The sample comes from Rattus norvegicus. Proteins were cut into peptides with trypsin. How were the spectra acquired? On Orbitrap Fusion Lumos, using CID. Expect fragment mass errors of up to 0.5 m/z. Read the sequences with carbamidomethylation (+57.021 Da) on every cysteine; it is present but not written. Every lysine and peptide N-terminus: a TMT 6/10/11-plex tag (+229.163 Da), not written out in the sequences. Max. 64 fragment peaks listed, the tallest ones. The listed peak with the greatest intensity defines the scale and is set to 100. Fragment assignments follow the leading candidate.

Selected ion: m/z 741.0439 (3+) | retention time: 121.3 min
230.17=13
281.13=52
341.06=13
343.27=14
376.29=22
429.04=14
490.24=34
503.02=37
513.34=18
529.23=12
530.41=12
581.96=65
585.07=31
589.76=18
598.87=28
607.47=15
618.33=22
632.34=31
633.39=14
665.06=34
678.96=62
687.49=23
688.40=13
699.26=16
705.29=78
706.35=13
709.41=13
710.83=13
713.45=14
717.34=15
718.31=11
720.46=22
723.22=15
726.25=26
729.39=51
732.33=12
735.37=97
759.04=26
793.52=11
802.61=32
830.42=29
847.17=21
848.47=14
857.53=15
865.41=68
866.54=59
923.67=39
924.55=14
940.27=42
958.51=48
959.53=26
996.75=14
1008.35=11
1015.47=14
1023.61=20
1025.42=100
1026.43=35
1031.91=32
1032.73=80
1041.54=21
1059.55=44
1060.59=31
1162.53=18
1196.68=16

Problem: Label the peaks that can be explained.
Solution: {"y6": 1025.42, "p-H2O^3": 735.37, "y4": 705.29, "y5": 865.41, "y7^2": 581.96, "b9^2": 678.96, "b6": 958.51, "b7": 1059.55, "y13^2": 940.27, "b13^2": 923.67, "y6 isotope": 1026.43, "y2": 490.24, "b11^2": 802.61, "y8^2": 632.34, "b7 isotope": 1060.59, "b5": 830.42, "b8^2": 598.87, "b10^2": 759.04, "b6 isotope": 959.53, "y1": 376.29, "y3": 618.33, "b7-H2O": 1041.54, "y12^2": 847.17, "y7": 1162.53, "y6^2": 513.34, "b8-H2O^2": 589.76, "b4-H2O": 699.26, "b8": 1196.68, "b12-H2O^2": 857.53, "b4": 717.34, "b1": 343.27, "y4 isotope": 706.35, "b2": 529.23, "y6-NH3": 1008.35, "b11-H2O^2": 793.52}

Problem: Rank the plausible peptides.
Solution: LWTSLQTHCCSQNK
Conf.: almost certain

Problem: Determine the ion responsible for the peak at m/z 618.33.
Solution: The signal at m/z 618.33 corresponds to y3, namely the last 3 residues (QNK), charge 1+.

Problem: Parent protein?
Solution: Carboxypeptidase (Ctsa, A6JXC2), residues 245 to 258 (not unique: other genes encoding it, 1).